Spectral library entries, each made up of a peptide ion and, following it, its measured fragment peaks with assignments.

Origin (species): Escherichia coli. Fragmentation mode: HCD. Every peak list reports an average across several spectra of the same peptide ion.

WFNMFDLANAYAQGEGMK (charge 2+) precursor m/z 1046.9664
Mz: 448.198, int: 999, label: b3
Mz: 1139.517, int: 943
Mz: 159.092, int: 812, label: immonium W
Mz: 521.239, int: 786, label: y5
Mz: 720.334, int: 737, label: y7
Mz: 1068.478, int: 732, label: y10
Mz: 306.160, int: 719, label: a2
Mz: 334.155, int: 675, label: b2
Mz: 1367.629, int: 645, label: y13
Mz: 883.397, int: 585, label: y8
Mz: 1514.692, int: 546, label: y14
Mz: 289.133, int: 503
Mz: 954.432, int: 499
Mz: 1252.601, int: 452, label: y12
Mz: 649.299, int: 394, label: y6
Mz: 335.176, int: 361, label: y3
Mz: 234.128, int: 294, label: int(FN-CO)
Mz: 632.272, int: 265, label: y6-NH3
Mz: 262.118, int: 252, label: int(FN)
Mz: 431.171, int: 248, label: b3-NH3
Mz: 147.113, int: 236, label: y1
Mz: 1759.778, int: 228, label: y16
Mz: 246.090, int: 223, label: int(NM)
Mz: 1645.736, int: 194, label: y15
Mz: 218.096, int: 188, label: int(NM-CO)
Mz: 1369.627, int: 175
Mz: 824.307, int: 165, label: b6-NH3
Mz: 579.237, int: 148, label: b4
Mz: 175.119, int: 147
Mz: 503.239, int: 140
Mz: 261.138, int: 139
Mz: 464.218, int: 138, label: y4
Mz: 317.128, int: 136
Mz: 631.285, int: 136, label: y6-H2O
Mz: 508.185, int: 131, label: int(NMFD)
Mz: 414.145, int: 126
Mz: 170.092, int: 111
Mz: 244.111, int: 104
Mz: 1051.457, int: 100, label: y10-NH3
Mz: 170.060, int: 94
Mz: 1122.483, int: 92
Mz: 1038.460, int: 89, label: parent-NH3^2
Mz: 201.123, int: 88
Mz: 937.398, int: 79, label: b7-NH3
Mz: 551.244, int: 70, label: a4
Mz: 726.306, int: 67, label: b5
Mz: 1350.609, int: 67, label: y13-NH3
Mz: 681.286, int: 59
Mz: 278.152, int: 55, label: y2
Mz: 376.133, int: 49
Mz: 337.137, int: 40
Certainty: very high

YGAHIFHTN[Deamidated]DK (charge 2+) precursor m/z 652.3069
Mz: 587.294, int: 999
Mz: 110.071, int: 690, label: immonium H
Mz: 136.076, int: 549, label: immonium Y
Mz: 175.119, int: 521
Mz: 147.113, int: 410, label: y1
Mz: 262.139, int: 405, label: y2
Mz: 129.102, int: 373, label: y1-H2O
Mz: 130.086, int: 248, label: y1-NH3
Mz: 429.188, int: 236, label: b4
Mz: 120.081, int: 229, label: immonium F
Mz: 401.194, int: 216, label: a4
Mz: 221.092, int: 170, label: b2
Mz: 478.215, int: 162, label: y4
Mz: 377.166, int: 154, label: y3
Mz: 285.134, int: 127, label: int(FH)
Mz: 185.129, int: 126
Mz: 266.125, int: 123, label: int(GAH)
Mz: 216.098, int: 121
Mz: 158.092, int: 115
Mz: 514.279, int: 113, label: a5
Mz: 542.273, int: 110, label: b5
Mz: 762.344, int: 109, label: y6
Mz: 157.134, int: 108
Mz: 223.156, int: 107, label: int(HI-CO)
Mz: 689.357, int: 100
Mz: 346.176, int: 98
Mz: 560.272, int: 97
Mz: 209.104, int: 95, label: int(AH)
Mz: 101.071, int: 94, label: int(GA-CO)
Mz: 249.160, int: 93
Mz: 615.277, int: 90, label: y5
Mz: 201.124, int: 86
Mz: 875.428, int: 84, label: y7
Mz: 597.264, int: 82, label: y5-H2O
Mz: 239.114, int: 80, label: int(HT)
Mz: 305.162, int: 79
Mz: 251.151, int: 77, label: int(HI)
Mz: 112.087, int: 72
Mz: 501.210, int: 70, label: int(FHTN[Deamidated])
Mz: 181.109, int: 69, label: int(AH-CO)
Mz: 215.139, int: 69
Mz: 246.157, int: 69
Mz: 258.146, int: 68
Mz: 226.119, int: 68
Mz: 460.205, int: 68, label: y4-H2O
Mz: 322.188, int: 68, label: int(AHI)
Mz: 143.118, int: 67
Mz: 379.208, int: 64, label: int(GAHI)
Mz: 386.183, int: 62, label: int(FHT)
Mz: 129.066, int: 62, label: int(GA)
Mz: 244.130, int: 58, label: y2-H2O
Mz: 204.135, int: 57
Mz: 171.113, int: 56
Mz: 330.112, int: 54
Mz: 354.142, int: 53, label: int(HTN[Deamidated])
Mz: 115.087, int: 51
Mz: 143.082, int: 51
Mz: 388.199, int: 51
Mz: 159.100, int: 51
Mz: 193.097, int: 50, label: a2
Mz: 155.082, int: 48
Mz: 234.146, int: 45
Mz: 240.135, int: 44
Mz: 102.055, int: 44
Mz: 223.108, int: 42
Mz: 230.114, int: 41
Mz: 169.134, int: 39
Mz: 173.129, int: 38
Mz: 228.114, int: 36
Mz: 197.129, int: 31
Certainty: very high

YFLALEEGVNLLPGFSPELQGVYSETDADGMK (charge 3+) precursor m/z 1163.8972
Mz: 1116.455, int: 999, label: y10
Mz: 1272.547, int: 849, label: y12
Mz: 1064.483, int: 839, label: y20^2
Mz: 1642.846, int: 719
Mz: 1249.650, int: 517, label: b11
Mz: 953.389, int: 475, label: y9
Mz: 1739.787, int: 443, label: y16
Mz: 335.175, int: 353, label: y3
Mz: 821.928, int: 329
Mz: 856.420, int: 308
Mz: 455.228, int: 268
Mz: 261.124, int: 267, label: y5^2
Mz: 1400.606, int: 241, label: y13
Mz: 870.397, int: 231, label: y16^2
Mz: 687.374, int: 229
Mz: 1383.577, int: 224, label: y13-NH3
Mz: 521.240, int: 219, label: y5
Mz: 376.188, int: 212
Mz: 615.278, int: 210, label: int(PGFSPE)
Mz: 1012.509, int: 202
Mz: 1362.730, int: 200, label: b12
Mz: 913.437, int: 198
Mz: 468.246, int: 195, label: int(PELQ)
Mz: 1136.565, int: 193, label: b10
Mz: 1022.526, int: 193, label: b9
Mz: 473.240, int: 186
Mz: 1743.884, int: 180
Mz: 371.172, int: 177
Mz: 302.151, int: 170, label: int(PGF)
Mz: 2127.951, int: 166, label: y20
Mz: 1513.684, int: 165, label: y14
Mz: 568.313, int: 165
Mz: 974.528, int: 164
Mz: 1215.533, int: 163, label: y11
Mz: 340.188, int: 163, label: int(PEL)
Mz: 1826.826, int: 159, label: y17
Mz: 737.312, int: 158, label: y7
Mz: 495.260, int: 154, label: b4
Mz: 1121.530, int: 151, label: y21^2+i
Mz: 311.140, int: 150, label: b2
Mz: 872.449, int: 149
Mz: 926.499, int: 145
Mz: 827.436, int: 143
Mz: 1474.745, int: 141
Mz: 866.354, int: 137, label: y8
Mz: 632.306, int: 136
Mz: 923.458, int: 133, label: b8
Mz: 1827.806, int: 132, label: y17+i
Mz: 527.359, int: 132
Mz: 583.326, int: 130
Mz: 624.317, int: 129
Mz: 1232.627, int: 124, label: b11-NH3
Mz: 608.346, int: 123, label: b5
Mz: 769.362, int: 120
Mz: 450.203, int: 117, label: y4
Mz: 244.131, int: 111
Mz: 283.145, int: 111, label: a2
Mz: 424.224, int: 110, label: b3
Mz: 274.156, int: 109
Mz: 636.268, int: 108, label: y6
Mz: 859.479, int: 107
Mz: 361.189, int: 106
Mz: 1004.513, int: 105, label: b9-H2O
Mz: 1055.483, int: 105, label: y20-H2O^2
Mz: 245.113, int: 101
Mz: 1231.639, int: 99, label: b11-H2O
Mz: 1345.707, int: 99, label: b12-NH3
Mz: 314.135, int: 98, label: int(SPE)
Mz: 1233.649, int: 97, label: b11-NH3+i
Mz: 984.515, int: 97
Mz: 838.415, int: 96
Mz: 1119.533, int: 96, label: b10-NH3
Mz: 1121.019, int: 95, label: y21^2
Mz: 710.363, int: 93
Mz: 729.364, int: 90
Mz: 700.365, int: 88
Mz: 1288.681, int: 84
Mz: 1254.544, int: 83, label: y12-H2O
Mz: 1607.786, int: 79
Mz: 1175.577, int: 77
Mz: 1346.684, int: 66
Mz: 427.219, int: 64, label: int(SPEL)
Mz: 586.324, int: 63
Mz: 242.150, int: 59, label: int(LQ)
Mz: 316.190, int: 57
Mz: 292.131, int: 54, label: int(GFS)
Certainty: very high

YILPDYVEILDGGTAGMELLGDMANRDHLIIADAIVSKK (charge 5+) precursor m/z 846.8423
Mz: 994.482, int: 999
Mz: 993.501, int: 790, label: b8
Mz: 1251.649, int: 594
Mz: 1004.521, int: 579, label: y29^3
Mz: 994.971, int: 551
Mz: 926.504, int: 518
Mz: 1398.718, int: 513
Mz: 1034.062, int: 504, label: y19^2
Mz: 912.464, int: 479
Mz: 418.233, int: 355
Mz: 966.181, int: 353, label: y28^3
Mz: 1106.584, int: 339, label: b9
Mz: 517.302, int: 328
Mz: 701.425, int: 310
Mz: 630.388, int: 303
Mz: 1090.608, int: 292, label: y20^2
Mz: 1305.705, int: 261, label: y24^2
Mz: 344.185, int: 259
Mz: 894.483, int: 247, label: y25^3
Mz: 870.807, int: 242, label: y24^3
Mz: 944.586, int: 236, label: y9
Mz: 765.388, int: 233, label: b6
Mz: 1057.671, int: 223, label: y10
Mz: 1042.222, int: 219, label: y30^3
Mz: 1211.673, int: 217, label: y22^2
Mz: 948.531, int: 214, label: y17^2+i
Mz: 802.468, int: 204
Mz: 880.415, int: 204
Mz: 376.152, int: 202, label: int(PDY)
Mz: 998.520, int: 191
Mz: 1147.155, int: 190, label: y21^2
Mz: 864.457, int: 188, label: b7
Mz: 1036.548, int: 181
Mz: 475.222, int: 168, label: int(PDYV)
Mz: 627.321, int: 166
Mz: 1005.842, int: 164
Mz: 831.494, int: 161, label: y8
Mz: 583.331, int: 146
Mz: 454.233, int: 145
Mz: 626.343, int: 140
Mz: 948.037, int: 140, label: y17^2
Mz: 645.435, int: 138, label: y6
Mz: 1122.610, int: 135
Mz: 1123.594, int: 132
Mz: 390.243, int: 132, label: b3
Mz: 841.428, int: 129
Mz: 947.177, int: 124, label: y27^3
Mz: 960.833, int: 123
Mz: 718.353, int: 122
Mz: 340.189, int: 122
Mz: 362.243, int: 109, label: y3
Mz: 1058.696, int: 109
Mz: 903.522, int: 108
Mz: 1277.177, int: 107, label: y23^2
Mz: 767.855, int: 106
Mz: 1068.510, int: 103
Mz: 1025.558, int: 103, label: y19-NH3^2
Mz: 1258.596, int: 101
Mz: 824.928, int: 101
Mz: 1080.585, int: 99
Mz: 751.379, int: 98
Mz: 1341.226, int: 97, label: y25^2
Mz: 605.267, int: 97
Mz: 1138.571, int: 97
Mz: 1720.779, int: 96
Mz: 730.348, int: 95
Mz: 928.171, int: 94, label: y26^3
Mz: 699.872, int: 93
Mz: 960.180, int: 92
Mz: 799.380, int: 88
Mz: 1092.093, int: 88
Mz: 670.774, int: 88
Mz: 824.430, int: 86
Mz: 505.265, int: 84, label: int(YVEI)
Mz: 977.957, int: 82
Mz: 748.383, int: 79
Mz: 965.504, int: 78, label: a8
Certainty: very high